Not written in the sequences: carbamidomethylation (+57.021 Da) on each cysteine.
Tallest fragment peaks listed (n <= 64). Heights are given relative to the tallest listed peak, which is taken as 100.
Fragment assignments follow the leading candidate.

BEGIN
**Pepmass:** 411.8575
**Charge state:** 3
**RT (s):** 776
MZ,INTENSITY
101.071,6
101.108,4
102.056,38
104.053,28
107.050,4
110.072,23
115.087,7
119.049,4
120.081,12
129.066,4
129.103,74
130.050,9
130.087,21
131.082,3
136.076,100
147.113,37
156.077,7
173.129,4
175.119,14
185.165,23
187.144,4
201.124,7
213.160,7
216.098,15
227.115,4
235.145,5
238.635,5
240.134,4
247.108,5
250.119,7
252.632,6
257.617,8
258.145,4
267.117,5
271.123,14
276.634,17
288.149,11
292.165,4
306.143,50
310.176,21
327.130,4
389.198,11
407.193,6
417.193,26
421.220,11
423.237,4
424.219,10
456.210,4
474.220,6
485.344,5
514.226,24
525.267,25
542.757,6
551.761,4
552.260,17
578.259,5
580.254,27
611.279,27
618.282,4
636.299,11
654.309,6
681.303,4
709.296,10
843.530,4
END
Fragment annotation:
y1 147.11
y2 310.18
y3 424.22
y4 525.27
y5 654.31
y8++ 551.76
b2 288.15
b3 417.19
b4 580.25
b5 709.30
y1-H2O 129.10
y1-NH3 130.09
y2-H2O 292.17
y3-NH3 407.19
y5-H2O 636.30
y8-H2O++ 542.76
b2-NH3 271.12
a3 389.20
a4 552.26
a5 681.30
TN internal 216.10
REYE internal 578.26
imm(K) 101.11
imm(E) 102.06
imm(M) 104.05
imm(Y) 136.08
Proposed sequence: MREYETNYK
How sure: 99%
Chemical formula: C53H80N14O18S
Protein match: Myosin-9-like (LOC116295300, A0A6P8I228)
Location: 453-461
Order taken from the database: none

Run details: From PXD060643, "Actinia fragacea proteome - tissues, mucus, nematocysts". The sample material stems from Actinia fragacea. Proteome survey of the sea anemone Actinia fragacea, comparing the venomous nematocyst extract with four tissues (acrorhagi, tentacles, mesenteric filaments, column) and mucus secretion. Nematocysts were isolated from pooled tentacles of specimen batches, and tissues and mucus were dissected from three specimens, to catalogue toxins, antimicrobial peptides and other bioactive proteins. Experimental condition: extract: SDT buffer protein extract, trypsin digest. The digestion used trypsin. Spectra were acquired by HCD fragmentation; the instrument was Q Exactive HF.